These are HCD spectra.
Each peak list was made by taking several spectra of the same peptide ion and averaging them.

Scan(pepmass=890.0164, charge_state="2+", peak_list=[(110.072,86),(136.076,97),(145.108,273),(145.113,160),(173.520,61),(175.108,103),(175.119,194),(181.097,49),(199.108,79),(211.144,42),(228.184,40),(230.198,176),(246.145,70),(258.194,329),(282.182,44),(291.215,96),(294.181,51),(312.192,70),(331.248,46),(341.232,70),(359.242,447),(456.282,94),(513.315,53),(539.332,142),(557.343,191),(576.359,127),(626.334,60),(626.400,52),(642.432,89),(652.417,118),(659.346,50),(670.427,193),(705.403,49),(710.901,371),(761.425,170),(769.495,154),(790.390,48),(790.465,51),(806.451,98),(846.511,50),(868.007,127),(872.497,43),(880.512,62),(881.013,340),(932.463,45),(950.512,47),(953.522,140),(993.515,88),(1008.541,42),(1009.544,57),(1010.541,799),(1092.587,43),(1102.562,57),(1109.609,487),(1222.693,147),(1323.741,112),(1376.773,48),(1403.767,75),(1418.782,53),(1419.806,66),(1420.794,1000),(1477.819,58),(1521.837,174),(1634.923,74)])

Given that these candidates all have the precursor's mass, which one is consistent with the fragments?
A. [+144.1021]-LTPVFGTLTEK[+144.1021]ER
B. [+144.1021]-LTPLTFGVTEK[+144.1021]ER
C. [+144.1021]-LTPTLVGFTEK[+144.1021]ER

C, that is, [+144.1021]-LTPTLVGFTEK[+144.1021]ER.

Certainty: 0.99
Annotation: y11 = 1420.794; y7 = 1010.541; y8 = 1109.609; b2 = 359.242; y11++ = 710.901; parent-H2O++ = 881.013; b1 = 258.194; intact tag = 145.108; y1 = 175.119; b5 = 670.427; b4 = 557.343; a1 = 230.198; y12 = 1521.837; y12++ = 761.425; b6 = 769.495; y9 = 1222.693; b4-H2O = 539.332; y6 = 953.522; y3 = 576.359; b5-H2O = 652.417; y10 = 1323.741; y5 = 806.451; a5 = 642.432; y7-NH3 = 993.515; int TP = 199.108; y11-NH3 = 1403.767; int PTL = 312.192; b2-H2O = 341.232; int PTL-H2O = 294.181; int TP-H2O = 181.097; y4 = 705.403; a2 = 331.248; y8-NH3 = 1092.587